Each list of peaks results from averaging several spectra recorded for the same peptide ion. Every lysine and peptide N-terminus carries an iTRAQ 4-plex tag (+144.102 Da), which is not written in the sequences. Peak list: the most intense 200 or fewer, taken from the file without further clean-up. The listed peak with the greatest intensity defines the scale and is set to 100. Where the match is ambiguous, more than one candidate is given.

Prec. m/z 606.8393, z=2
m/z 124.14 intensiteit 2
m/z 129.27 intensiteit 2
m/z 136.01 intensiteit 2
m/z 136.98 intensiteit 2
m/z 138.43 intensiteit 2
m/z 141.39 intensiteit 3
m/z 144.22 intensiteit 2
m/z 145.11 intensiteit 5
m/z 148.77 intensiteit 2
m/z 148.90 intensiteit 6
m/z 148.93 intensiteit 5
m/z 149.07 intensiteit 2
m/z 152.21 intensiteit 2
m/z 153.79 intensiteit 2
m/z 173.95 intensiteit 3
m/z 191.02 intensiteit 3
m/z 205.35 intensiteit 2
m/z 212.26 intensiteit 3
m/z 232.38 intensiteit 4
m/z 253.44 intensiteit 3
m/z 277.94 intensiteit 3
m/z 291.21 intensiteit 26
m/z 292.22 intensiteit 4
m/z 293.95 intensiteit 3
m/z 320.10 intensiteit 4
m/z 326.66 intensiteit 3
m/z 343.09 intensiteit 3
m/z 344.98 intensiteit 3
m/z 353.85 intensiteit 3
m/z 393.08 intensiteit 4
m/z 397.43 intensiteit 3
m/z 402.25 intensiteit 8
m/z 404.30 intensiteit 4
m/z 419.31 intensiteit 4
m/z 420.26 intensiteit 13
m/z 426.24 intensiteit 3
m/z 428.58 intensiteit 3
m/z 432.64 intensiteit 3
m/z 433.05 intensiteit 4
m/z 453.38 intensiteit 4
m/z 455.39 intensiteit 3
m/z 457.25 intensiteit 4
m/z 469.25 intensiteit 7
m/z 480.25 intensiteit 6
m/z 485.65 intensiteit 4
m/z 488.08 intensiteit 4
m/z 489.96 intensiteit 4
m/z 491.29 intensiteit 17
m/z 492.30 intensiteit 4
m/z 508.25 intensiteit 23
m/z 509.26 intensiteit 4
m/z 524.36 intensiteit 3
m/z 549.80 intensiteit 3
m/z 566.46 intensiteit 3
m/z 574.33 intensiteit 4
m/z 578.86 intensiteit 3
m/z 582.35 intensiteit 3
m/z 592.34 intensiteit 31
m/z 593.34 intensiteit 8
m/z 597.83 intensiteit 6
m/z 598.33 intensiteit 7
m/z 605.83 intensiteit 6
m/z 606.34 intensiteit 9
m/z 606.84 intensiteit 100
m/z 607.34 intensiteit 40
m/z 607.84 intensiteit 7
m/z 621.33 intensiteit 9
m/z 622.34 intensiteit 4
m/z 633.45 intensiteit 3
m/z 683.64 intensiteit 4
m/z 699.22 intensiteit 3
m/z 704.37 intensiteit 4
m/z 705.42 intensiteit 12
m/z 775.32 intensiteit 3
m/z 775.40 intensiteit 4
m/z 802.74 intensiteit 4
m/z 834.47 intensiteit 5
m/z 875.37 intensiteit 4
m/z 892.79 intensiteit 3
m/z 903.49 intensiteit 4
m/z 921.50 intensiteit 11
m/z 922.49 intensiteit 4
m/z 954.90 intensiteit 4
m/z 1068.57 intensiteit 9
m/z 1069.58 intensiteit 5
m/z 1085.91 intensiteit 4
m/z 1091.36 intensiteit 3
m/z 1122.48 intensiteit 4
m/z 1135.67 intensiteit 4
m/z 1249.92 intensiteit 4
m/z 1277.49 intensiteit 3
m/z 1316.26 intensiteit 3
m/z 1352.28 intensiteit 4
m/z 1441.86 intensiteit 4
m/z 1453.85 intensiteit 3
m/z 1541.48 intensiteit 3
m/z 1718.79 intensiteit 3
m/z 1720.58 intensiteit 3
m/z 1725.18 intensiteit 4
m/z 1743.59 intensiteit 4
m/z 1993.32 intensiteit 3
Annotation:
y(1) +K: 291.21
y(2) +E: 420.26
y(3) +A: 491.29
y(4) +T: 592.34
y(5) +L: 705.42
y(6) +E: 834.47
y(7) +S: 921.50
b(3) +FSE: 508.25
b(4) +L: 621.33
y(2)-H2O: 402.25
y(4)-H2O: 574.33
y(7)-H2O: 903.49
b(5)-H2O: 704.37
b(6)-H2O: 775.40
a(3): 480.25
a(4): 593.34
parent-H2O^2+: 597.83
parent-NH3^2+: 598.33
parent^2+: 606.84
cleaved tag: 145.11
y(1) 13C: 292.22
y(3) 13C: 492.30
b(3) 13C: 509.26
parent^2+ 13C: 607.34
parent^2+ 13C2: 607.84
b(4) 13C: 622.34
y(7) 13C: 922.49
Suggested sequence: FSELTAEK
Confidence: 99%
Other candidates: -
Modified residues: only the fixed ones
Chemical formula: C49[13C]6H89N11[15N]2O17
Calculated monoisotopic mass: 1211.6641 Da
Bonds covered: 7 of 7

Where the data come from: The biological material was derived from Plasmodium falciparum. The peptide ions were fragmented by HCD.